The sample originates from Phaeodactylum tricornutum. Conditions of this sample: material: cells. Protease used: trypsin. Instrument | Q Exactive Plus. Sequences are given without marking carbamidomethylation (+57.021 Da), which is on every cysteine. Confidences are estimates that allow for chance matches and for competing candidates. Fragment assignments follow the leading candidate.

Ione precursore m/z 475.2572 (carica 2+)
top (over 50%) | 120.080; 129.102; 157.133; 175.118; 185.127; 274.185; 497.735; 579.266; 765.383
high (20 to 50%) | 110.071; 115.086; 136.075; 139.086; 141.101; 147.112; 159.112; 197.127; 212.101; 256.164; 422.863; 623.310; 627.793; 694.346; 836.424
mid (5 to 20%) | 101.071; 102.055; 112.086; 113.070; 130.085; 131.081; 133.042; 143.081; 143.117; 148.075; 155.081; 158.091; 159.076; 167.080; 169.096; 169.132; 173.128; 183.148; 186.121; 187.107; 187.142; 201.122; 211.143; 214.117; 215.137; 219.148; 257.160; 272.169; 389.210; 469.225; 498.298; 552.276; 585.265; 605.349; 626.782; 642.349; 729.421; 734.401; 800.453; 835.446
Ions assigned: 175.118 (y1 +R); 274.185 (y2 +V); 389.210 (y3 +D); 552.276 (y4 +Y); 623.310 (y5 +A); 694.346 (y6 +A); 765.383 (y7 +A); 836.424 (y8 +A); 185.127 (b2 +LA); 256.164 (b3 +A); 158.091 (y1-NH3); 257.160 (y2-NH3); 157.133 (a2); 214.117 (AAA internal); 112.086 (Imm-R-NH3); 136.075 (Imm-Y)
First choice: LAAAAYDVR
Match probability: 0.99
Lower-ranked matches: none close
Modifications: none
Molecular formula: C42H68N12O13
Calculated monoisotopic mass: 948.5029 Da
Error: -3.2 ppm
Bonds covered: 8 of 8
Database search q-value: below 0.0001
Taxon: Phaeodactylum tricornutum
Measured neutral mass: 948.500 Da
Order taken from the database: none